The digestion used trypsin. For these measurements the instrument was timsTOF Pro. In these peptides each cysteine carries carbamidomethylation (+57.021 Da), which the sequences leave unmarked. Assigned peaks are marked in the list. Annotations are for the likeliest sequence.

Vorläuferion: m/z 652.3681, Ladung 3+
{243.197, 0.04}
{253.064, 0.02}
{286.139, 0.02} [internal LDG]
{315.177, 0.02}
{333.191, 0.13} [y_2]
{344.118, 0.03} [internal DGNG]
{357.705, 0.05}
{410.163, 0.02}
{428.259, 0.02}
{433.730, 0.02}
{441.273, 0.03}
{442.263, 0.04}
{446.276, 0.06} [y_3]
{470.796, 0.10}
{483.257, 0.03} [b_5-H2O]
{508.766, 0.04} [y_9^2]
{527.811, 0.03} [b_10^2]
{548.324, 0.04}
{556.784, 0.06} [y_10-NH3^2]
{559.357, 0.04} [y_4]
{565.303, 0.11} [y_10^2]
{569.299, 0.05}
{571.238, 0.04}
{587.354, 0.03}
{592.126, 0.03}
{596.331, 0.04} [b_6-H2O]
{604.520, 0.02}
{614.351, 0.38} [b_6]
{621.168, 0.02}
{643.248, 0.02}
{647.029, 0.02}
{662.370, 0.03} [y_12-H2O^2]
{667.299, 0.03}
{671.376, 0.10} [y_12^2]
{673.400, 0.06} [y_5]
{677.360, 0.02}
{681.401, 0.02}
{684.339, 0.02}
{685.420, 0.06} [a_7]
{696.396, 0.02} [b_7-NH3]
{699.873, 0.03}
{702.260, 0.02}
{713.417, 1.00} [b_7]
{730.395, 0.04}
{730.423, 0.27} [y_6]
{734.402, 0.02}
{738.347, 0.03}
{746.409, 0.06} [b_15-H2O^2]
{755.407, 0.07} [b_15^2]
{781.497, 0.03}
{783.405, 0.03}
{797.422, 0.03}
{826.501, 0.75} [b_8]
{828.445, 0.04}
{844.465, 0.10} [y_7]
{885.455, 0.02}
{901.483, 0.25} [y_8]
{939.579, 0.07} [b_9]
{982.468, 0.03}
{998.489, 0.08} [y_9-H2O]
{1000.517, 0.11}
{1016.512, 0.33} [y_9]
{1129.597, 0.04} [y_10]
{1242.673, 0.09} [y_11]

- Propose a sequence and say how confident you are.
  KAETAIVLLDGNGNIIWK [confident]

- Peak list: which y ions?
  y2, y3, y4, y5, y6, y7, y8, y9, y10, y11 and y12.

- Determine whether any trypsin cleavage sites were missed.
  Missed cleavages: 1; C-terminal to K1.